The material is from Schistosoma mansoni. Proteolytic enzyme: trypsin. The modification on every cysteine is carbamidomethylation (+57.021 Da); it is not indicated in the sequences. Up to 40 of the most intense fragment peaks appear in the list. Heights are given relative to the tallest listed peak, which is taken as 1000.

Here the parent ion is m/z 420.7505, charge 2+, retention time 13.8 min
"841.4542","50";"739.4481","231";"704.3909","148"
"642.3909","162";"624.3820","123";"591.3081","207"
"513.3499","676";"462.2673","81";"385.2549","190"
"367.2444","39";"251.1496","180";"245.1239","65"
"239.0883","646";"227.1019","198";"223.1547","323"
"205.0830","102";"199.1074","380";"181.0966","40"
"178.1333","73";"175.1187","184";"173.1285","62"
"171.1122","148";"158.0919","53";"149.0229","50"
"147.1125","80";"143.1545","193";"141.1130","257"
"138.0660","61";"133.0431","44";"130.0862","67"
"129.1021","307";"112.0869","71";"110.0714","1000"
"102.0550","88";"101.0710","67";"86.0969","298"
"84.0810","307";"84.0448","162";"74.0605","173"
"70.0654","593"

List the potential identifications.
{"TPEPLRK": "99%"}

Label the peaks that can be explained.
immonium P	70.0654
a1	74.0605
immonium E-H2O	84.0448
immonium K-NH3	84.0810
immonium L/I	86.0969
immonium E	102.0550
immonium R-NH3	112.0869
y1-H2O	129.1021
y1-NH3	130.0862
y1	147.1125
a2	171.1122
b2-H2O	181.0966
b2	199.1074
int. PLR	367.2444
y4	513.3499
y5-H2O	624.3820
y5	642.3909
y6	739.4481

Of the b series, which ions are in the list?
b2.